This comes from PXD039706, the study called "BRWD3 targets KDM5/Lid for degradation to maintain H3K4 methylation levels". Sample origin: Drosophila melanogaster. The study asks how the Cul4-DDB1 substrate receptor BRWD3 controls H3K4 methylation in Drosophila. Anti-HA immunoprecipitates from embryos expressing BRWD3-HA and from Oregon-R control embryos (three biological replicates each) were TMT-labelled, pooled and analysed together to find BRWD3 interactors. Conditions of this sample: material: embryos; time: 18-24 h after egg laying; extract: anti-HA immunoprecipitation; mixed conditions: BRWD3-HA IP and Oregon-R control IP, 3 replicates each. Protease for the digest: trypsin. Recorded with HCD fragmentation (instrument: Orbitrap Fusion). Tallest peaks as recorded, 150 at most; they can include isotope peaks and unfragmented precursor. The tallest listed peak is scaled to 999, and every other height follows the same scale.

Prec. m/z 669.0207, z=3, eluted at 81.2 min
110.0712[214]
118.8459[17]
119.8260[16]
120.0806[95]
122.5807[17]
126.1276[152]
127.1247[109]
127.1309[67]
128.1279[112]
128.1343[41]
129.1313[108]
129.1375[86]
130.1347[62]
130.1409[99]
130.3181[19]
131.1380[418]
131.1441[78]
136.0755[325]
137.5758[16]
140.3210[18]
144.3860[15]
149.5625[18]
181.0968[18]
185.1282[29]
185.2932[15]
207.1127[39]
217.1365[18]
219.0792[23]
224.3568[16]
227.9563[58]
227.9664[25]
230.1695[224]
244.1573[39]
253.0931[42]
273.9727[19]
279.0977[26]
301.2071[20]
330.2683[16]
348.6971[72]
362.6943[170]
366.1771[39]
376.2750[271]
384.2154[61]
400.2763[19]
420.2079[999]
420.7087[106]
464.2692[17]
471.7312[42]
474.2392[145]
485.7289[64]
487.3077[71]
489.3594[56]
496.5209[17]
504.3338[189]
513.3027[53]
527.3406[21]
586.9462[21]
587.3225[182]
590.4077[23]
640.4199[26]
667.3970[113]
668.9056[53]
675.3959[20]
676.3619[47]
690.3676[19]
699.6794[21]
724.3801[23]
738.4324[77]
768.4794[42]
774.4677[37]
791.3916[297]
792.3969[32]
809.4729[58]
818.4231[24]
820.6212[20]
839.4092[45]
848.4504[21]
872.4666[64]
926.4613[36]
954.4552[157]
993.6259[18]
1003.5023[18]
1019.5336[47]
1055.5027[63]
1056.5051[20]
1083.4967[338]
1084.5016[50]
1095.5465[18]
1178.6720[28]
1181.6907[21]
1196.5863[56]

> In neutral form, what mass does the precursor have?
2004.040 Da. Working: subtract the proton mass 1.00728 from the m/z, then multiply by 3.

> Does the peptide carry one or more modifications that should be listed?
The answer is yes: a TMT 6/10/11-plex tag on the N-terminus and a TMT 6/10/11-plex tag on K12.

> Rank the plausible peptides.
(tmt)-PWYDYELAAYQK(tmt)
Confidence: 99%

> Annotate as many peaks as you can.
376.2750: y1
504.3338: y2
667.3970: y3
738.4324: y4
809.4729: y5
513.3027: b2
676.3619: b3
791.3916: b4
954.4552: b5
1083.4967: b6
1196.5863: b7
487.3077: y2-NH3
244.1573: y2-NH3++
926.4613: a5
1055.5027: a6
136.0755: immonium Y
230.1695: whole tag
126.1276: reporter
127.1247: reporter
127.1309: reporter
128.1279: reporter
128.1343: reporter
129.1313: reporter
129.1375: reporter
130.1347: reporter
130.1409: reporter
131.1380: reporter
131.1441: reporter
792.3969: b4 13C
1056.5051: a6 13C
1084.5016: b6 13C

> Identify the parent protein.
Titin (sls, Q9I7U4), residues 4197 to 4208; the same sequence is also encoded elsewhere (other genes: 1).

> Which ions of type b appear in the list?
b2, b3, b4, b5, b6 and b7.

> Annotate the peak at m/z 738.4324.
m/z 738.4324, ion y4, the last 4 residues (AYQK), charge 1+.

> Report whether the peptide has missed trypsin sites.
Count: 0.